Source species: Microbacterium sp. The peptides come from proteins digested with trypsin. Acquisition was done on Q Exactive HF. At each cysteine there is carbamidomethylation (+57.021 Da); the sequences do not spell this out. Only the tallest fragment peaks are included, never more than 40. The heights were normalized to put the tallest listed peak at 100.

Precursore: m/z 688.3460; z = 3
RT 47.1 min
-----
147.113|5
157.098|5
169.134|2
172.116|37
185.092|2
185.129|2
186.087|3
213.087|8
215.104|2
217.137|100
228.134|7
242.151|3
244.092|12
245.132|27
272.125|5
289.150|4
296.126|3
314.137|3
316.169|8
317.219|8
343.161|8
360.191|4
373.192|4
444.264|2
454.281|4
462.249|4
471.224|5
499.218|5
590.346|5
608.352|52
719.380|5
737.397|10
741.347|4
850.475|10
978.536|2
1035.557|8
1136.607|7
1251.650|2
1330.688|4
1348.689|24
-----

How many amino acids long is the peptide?
A total of 20 residues.

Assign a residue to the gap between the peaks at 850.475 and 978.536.
Spacing 128.061 -> glutamine (Q), residue mass 128.059.

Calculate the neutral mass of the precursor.
The expression (m/z − 1.00728) × 3 evaluates to 2062.016 Da.

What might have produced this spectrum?
MLAGVDQPDTGQLEPGHGLK
Chance of being right: 99%

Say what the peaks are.
  147.113 y1
  317.219 y3
  454.281 y4
  608.352 y6
  737.397 y7
  850.475 y8
  978.536 y9
  1035.557 y10
  1136.607 y11
  1348.689 y13
  245.132 b2
  316.169 b3
  373.192 b4
  719.380 y7-H2O
  1330.688 y13-H2O
  217.137 a2
  157.098 int. GV
  185.092 int. PD-CO
  185.129 int. LA
  186.087 int. GQ
  213.087 int. PD
  215.104 int. VD
  228.134 int. AGV
  242.151 int. QL
  244.092 int. DQ
  272.125 int. GVD
  296.126 int. PDT-H2O
  314.137 int. PDT
  343.161 int. VDQ
  462.249 int. PGHGL
  499.218 int. PDTGQ

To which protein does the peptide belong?
ABC-F family ATP-binding cassette domain-containing protein (PWF71_07410, A0AAJ6AQM1, Microbacterium maritypicum), residues 370 to 389; number of other genes with the same peptide: 1.

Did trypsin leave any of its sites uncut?
No missed cleavages.

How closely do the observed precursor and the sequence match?
Using the theoretical m/z of 688.3457, one obtains an error of +0.4 ppm.

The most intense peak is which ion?
m/z 217.137 represents a2, namely the first 2 residues (ML), charge 1+, minus CO.